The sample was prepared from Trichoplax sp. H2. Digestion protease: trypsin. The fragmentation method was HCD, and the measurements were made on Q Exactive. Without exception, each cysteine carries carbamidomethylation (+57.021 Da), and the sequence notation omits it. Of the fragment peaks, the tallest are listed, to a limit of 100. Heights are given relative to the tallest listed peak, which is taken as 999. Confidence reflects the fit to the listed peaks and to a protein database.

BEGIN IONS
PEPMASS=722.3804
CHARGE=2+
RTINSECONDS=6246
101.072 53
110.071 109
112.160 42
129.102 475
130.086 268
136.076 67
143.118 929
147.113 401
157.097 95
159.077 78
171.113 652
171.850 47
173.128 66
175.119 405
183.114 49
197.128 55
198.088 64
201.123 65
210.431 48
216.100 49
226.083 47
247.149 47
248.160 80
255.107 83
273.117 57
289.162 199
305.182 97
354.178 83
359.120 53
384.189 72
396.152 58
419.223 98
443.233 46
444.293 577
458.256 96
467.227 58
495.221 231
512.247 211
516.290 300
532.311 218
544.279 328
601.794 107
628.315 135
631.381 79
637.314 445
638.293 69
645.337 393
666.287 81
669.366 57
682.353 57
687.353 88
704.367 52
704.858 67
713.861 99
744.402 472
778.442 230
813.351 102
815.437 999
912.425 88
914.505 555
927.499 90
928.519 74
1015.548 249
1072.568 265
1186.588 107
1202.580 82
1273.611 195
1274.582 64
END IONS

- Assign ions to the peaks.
  175.119 y1, 289.162 y2, 516.290 y4, 645.337 y5, 744.402 y6, 815.437 y7, 914.505 y8, 1015.548 y9, 1072.568 y10, 157.097 b2, 354.178 b4-H2O, 512.247 b6-H2O, 682.353 b8-H2O, 129.102 a2, 159.077 GT internal, 173.128 TV-CO internal, 183.114 TV-H2O internal, 198.088 TN-H2O internal, 201.123 TV internal, 216.100 TN internal, 255.107 GTN-H2O internal, 273.117 GTN internal

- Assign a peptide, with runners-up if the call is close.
  VGTNGTVAVENINR - 99%
Probable second peptide in the scan: AVADGDHFVLNGTK/2 at m/z 722.36, with 147.113 y1, 171.113 b2, 248.160 y2, 305.182 y3, 419.223 y4, 532.311 y5, 631.381 y6, 666.287 b7, 778.442 y7, 813.351 b8, 912.425 b9, 1202.580 y11, 1273.611 y12